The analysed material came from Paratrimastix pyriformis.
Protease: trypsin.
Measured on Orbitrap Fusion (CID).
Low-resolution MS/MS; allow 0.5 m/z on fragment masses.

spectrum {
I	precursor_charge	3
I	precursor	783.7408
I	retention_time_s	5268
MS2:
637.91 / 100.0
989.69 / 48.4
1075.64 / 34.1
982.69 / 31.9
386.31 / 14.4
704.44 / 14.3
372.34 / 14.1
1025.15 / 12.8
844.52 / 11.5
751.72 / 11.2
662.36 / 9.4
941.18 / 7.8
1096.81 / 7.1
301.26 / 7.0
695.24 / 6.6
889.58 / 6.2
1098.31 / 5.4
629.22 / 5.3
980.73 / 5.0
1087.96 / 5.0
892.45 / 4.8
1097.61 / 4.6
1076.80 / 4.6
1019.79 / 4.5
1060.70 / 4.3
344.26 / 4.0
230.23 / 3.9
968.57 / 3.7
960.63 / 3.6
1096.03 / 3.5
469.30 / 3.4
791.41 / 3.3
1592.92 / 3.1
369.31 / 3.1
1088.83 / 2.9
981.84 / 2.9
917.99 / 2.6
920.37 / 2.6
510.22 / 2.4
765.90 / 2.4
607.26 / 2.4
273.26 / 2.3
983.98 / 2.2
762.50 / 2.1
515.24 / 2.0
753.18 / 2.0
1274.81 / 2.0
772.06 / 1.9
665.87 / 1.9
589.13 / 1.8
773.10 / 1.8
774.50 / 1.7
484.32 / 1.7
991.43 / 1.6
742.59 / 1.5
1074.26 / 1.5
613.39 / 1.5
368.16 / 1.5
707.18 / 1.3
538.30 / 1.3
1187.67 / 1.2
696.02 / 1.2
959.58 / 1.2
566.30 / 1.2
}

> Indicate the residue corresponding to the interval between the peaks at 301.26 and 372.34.
Between the peaks lies a gap of 71.08, matching alanine (A), for which the residue mass is 71.04.

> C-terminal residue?
The residue is arginine (R).

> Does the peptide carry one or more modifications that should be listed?
Yes. To report: a TMT 6/10/11-plex tag on the N-terminus.

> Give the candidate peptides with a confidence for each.
(+229.16)-AAPPPPAEDVRVEEFEPNR
Chance of being right: 99%
Competing matches: none found

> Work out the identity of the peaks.
273.26 -> a1 | 301.26 -> b1 | 344.26 -> a2 | 369.31 -> y3-NH3 | 372.34 -> b2 | 386.31 -> y3 | 469.30 -> b3 | 510.22 -> y8 2+ | 515.24 -> y4 | 637.91 -> y10 2+ | 662.36 -> y5 | 751.72 -> y12-NH3 2+ | 791.41 -> y6 | 892.45 -> y15 2+ | 917.99 -> b15 2+ | 920.37 -> y7 | 941.18 -> y16 2+ | 960.63 -> b8 | 980.73 -> y17-H2O 2+ | 982.69 -> b16 2+ | 989.69 -> y17 2+ | 1025.15 -> y18 2+ | 1075.64 -> b9 | 1076.80 -> b9 isotope | 1274.81 -> y10

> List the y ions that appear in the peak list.
y3, y4, y5, y6, y7, y8, y10, y15, y16, y17 and y18.

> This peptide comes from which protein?
COMPASS component SPP1 (PAPYR_6242, A0ABQ8UI68), residues 31 to 49.

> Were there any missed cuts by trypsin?
The sequence shows 1: after R11.

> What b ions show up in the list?
b1, b2, b3, b8, b9, b15 and b16.